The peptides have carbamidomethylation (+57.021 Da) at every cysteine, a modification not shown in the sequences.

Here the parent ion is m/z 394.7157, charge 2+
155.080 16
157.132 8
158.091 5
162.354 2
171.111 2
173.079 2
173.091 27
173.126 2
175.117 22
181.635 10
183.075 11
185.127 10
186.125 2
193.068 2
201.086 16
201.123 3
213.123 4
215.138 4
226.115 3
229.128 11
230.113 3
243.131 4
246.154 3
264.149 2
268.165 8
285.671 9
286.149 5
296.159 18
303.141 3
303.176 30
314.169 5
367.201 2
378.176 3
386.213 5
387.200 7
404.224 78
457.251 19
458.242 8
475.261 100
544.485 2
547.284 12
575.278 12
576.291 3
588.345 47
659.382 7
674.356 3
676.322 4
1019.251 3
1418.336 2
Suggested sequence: EALATGAR (99%)
Modified residues: none; Chemical formula: C32H57N11O12; Theoretical neutral mass: 787.4188 Da; Backbone bonds with an ion: 7 of 7; Protein's organism: Saccharomyces cerevisiae; Neutral mass: 787.417 Da
Peak identities: 157.132: int AL-CO, 158.091: y1-NH3, 173.091: a2, 175.117: y1, 183.075: b2-H2O, 185.127: int AL, 201.086: b2, 229.128: y2-NH3, 230.113: int ATG, 246.154: y2, 285.671: y6-H2O²⁺, 286.149: y3-NH3, 296.159: b3-H2O, 303.176: y3, 314.169: b3, 367.201: b4-H2O, 386.213: y4-H2O, 387.200: y4-NH3, 404.224: y4, 457.251: y5-H2O, 475.261: y5, 588.345: y6, 659.382: y7

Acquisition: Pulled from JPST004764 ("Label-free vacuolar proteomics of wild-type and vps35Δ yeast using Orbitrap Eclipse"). Organism of origin: Saccharomyces cerevisiae. Sample conditions: strain: BY4741; material: isolated vacuoles; genotype: vps35 deletion; time: stationary phase. Protein cleavage by trypsin. Peptides were fragmented with HCD and the spectra were recorded on Orbitrap Eclipse.